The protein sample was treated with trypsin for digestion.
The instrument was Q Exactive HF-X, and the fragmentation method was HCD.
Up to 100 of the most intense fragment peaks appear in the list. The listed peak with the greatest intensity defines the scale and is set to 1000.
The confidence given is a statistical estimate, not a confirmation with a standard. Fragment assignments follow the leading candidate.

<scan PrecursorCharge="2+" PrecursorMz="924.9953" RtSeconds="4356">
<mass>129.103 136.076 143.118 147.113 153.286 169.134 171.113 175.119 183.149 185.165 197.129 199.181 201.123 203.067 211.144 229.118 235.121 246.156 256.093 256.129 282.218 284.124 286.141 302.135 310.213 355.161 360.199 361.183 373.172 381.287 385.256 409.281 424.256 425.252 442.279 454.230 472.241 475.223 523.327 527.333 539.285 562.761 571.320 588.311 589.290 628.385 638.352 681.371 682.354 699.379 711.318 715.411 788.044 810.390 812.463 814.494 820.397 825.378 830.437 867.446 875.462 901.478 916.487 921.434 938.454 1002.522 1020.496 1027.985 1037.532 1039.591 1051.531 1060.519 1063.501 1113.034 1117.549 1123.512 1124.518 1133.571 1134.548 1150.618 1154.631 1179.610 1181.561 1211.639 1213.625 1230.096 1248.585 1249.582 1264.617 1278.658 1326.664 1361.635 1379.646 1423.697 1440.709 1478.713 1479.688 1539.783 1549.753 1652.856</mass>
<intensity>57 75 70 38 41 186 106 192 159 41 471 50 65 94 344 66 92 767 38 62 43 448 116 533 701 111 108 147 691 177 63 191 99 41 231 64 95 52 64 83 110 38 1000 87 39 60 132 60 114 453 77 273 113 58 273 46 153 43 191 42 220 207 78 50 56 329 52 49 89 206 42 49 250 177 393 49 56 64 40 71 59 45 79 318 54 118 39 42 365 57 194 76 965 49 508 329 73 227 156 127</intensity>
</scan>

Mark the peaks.
169.13,a2
175.12,y1
183.15,internal PL-CO
197.13,b2
201.12,internal ID-CO
211.14,internal PL
229.12,internal ID
246.16,y2
282.22,a3
310.21,b3
361.18,y3
381.29,a4
409.28,b4
424.26,internal PLVN
454.23,internal QPID
523.33,b5
539.29,internal PLVND
571.32,y5
638.35,b6
681.37,y6-H2O
682.35,y6-NH3
699.38,y6
812.46,y7
875.46,y16 2+
916.49,precursor-NH3 2+
1020.50,b10-NH3
1037.53,b10
1039.59,y9
1150.62,b11
1211.64,y11
1278.66,b12
1326.66,y12
1440.71,y13
1539.78,y14
1652.86,y15

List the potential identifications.
VPLVNDGDNLIQPIDAR, 99%

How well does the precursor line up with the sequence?
That is an error of +1.0 ppm, since the calculated m/z is 924.9943.

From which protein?
NADH dehydrogenase (Ubiquinone) (NDA, D7FUY2), residues 227 to 243.